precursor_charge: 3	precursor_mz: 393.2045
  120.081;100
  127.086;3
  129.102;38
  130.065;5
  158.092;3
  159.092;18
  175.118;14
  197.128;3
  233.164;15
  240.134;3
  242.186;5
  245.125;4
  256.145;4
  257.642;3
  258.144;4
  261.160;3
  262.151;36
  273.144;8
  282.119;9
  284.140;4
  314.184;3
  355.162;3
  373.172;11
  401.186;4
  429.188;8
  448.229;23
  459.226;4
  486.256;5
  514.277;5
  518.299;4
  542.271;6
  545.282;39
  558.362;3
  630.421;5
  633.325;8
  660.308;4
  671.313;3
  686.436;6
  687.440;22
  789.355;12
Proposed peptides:
  FLKEDPWSR (confidence 99%)
Modified residues: none | Molecular formula: C55H80N14O15 | Protein match: Oxaloacetate decarboxylase alpha subunit (lpg0466, Q5ZYA6) | Location: 63-71 | Organism: Legionella pneumophila | Residues whose order the peaks leave open: F1-L2
Peaks accounted for: y1 (175.118) | y2 (262.151) | y3 (448.229) | y4 (545.282) | y4(2+) (273.144) | y5 (660.308) | y6 (789.355) | y7(2+) (459.226) | b2 (261.160) | b4 (518.299) | b5 (633.325) | y1-NH3 (158.092) | y2-NH3 (245.125) | a2 (233.164) | int. KE-H2O (240.134) | int. LK (242.186) | int. PW-CO (256.145) | int. KE (258.144) | int. PW (284.140) | int. KED-H2O (355.162) | int. KED (373.172) | int. LKED (486.256) | imm(F) (120.081) | imm(W) (159.092)

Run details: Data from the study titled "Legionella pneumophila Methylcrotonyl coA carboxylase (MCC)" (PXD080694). The study covers Legionella pneumophila subsp. pneumophila and Legionella pneumophila subsp. pneumophila str. Philadelphia 1. Recorded for this sample: strain: Philadelphia 1 (ATCC 33152); extract: StrepXT affinity purification, SDS-PAGE gel band. The protein sample was treated with trypsin for digestion. Run on Orbitrap Exploris 240.